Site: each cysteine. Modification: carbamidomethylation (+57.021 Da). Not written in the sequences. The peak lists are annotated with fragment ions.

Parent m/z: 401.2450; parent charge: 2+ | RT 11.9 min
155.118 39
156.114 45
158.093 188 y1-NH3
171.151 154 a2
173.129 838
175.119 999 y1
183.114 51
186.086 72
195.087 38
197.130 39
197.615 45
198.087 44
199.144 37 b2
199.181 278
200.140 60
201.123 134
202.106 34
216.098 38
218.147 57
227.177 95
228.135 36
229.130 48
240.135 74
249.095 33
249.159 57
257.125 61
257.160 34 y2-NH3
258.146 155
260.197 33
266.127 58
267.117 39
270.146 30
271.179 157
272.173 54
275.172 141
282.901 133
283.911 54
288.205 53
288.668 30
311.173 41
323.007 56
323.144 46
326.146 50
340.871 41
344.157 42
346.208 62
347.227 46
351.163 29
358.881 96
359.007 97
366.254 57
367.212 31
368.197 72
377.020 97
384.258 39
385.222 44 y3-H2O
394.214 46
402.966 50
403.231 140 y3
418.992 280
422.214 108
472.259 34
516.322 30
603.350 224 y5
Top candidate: VVTVEVR
Probability correct: 0.70

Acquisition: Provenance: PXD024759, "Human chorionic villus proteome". Species of origin: Homo sapiens. The sample: material: chorionic villus. Protease used: trypsin. Analysis was carried out on Q Exactive.